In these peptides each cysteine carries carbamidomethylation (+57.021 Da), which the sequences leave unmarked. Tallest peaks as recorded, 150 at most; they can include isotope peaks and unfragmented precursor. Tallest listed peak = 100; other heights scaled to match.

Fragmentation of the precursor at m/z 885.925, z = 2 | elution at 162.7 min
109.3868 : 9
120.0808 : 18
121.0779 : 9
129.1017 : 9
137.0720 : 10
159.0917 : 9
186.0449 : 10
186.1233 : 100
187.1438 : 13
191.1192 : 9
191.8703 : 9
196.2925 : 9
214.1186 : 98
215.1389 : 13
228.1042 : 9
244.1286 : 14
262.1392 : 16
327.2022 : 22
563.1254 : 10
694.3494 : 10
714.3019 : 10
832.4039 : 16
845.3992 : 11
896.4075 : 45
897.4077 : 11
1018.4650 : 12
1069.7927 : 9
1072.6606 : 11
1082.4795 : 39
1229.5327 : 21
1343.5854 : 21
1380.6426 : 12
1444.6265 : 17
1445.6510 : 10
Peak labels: {"262.1392": "y2 +DK", "896.4075": "y8", "1082.4795": "y9 +W", "1229.5327": "y10 +F", "1343.5854": "y11 +N", "1444.6265": "y12 +T", "214.1186": "b2 +NV", "327.2022": "b3 +L", "129.1017": "y1-H2O", "244.1286": "y2-H2O", "832.4039": "y8-CH4SO", "1380.6426": "y12-CH4SO", "714.3019": "y12-NH3²⁺", "186.1233": "a2", "187.1438": "LT-CO internal", "215.1389": "LT internal", "120.0808": "immonium F", "159.0917": "immonium W", "897.4077": "y8 13C"}
Rank 1: NVLTNFWGM(+15.99)DLTTDK (near certain, 99%)
Modifications: oxidation on M9
Monoisotopic mass: 1769.8294 Da
Matched intensity: 77%
Cleavages seen: 7 of 14
Neutral mass: 1769.835 Da

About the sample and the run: The sample material stems from Physcomitrium patens. The sample: material: protonema; treatment: low light; mixed genotypes: wild type background (plastid roGFP2 sensor line) and gr1 knockout. The sample was digested using trypsin. Instrument: Q Exactive; fragmentation: HCD.